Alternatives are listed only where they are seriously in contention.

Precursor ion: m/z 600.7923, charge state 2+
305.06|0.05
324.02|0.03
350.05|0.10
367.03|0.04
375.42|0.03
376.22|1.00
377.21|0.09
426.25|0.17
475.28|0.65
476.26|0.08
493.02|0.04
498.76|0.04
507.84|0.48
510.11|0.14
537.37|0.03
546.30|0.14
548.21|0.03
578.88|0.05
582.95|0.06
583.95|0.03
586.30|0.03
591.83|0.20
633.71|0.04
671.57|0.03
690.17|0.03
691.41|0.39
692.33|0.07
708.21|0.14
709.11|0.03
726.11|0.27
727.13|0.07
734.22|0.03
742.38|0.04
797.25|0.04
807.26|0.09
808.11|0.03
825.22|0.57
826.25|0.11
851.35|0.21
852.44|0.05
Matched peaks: {"376.22": "y1 +K[TMT6plex]", "475.28": "y2 +V", "691.41": "y4 +SE", "851.35": "y5 +C[Carbamidomethyl]", "426.25": "y5^2+", "507.84": "y6^2+ +Y", "350.05": "b3 +DAY", "510.11": "b4 +C[Carbamidomethyl]", "726.11": "b6 +SE", "825.22": "b7 +V", "586.30": "y3-H2O", "708.21": "b6-H2O", "807.26": "b7-H2O", "797.25": "a7", "591.83": "p-H2O^2+", "377.21": "y1 M+1", "476.26": "y2 M+1", "692.33": "y4 M+1", "709.11": "b6-H2O M+1", "727.13": "b6 M+1", "808.11": "b7-H2O M+1", "826.25": "b7 M+1", "852.44": "y5 M+1"}
Peptide candidates:
* DAYC[Carbamidomethyl]SEVK[TMT6plex] - high
Taxon: Homo sapiens
Order not shown by the fragments: D1-A2, S5-E6

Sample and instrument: The material is from Homo sapiens. Proteins were digested with trypsin. Fragmentation by CID; spectra measured on Orbitrap Fusion Lumos. Fragment masses are of low resolution, good to about 0.5 m/z.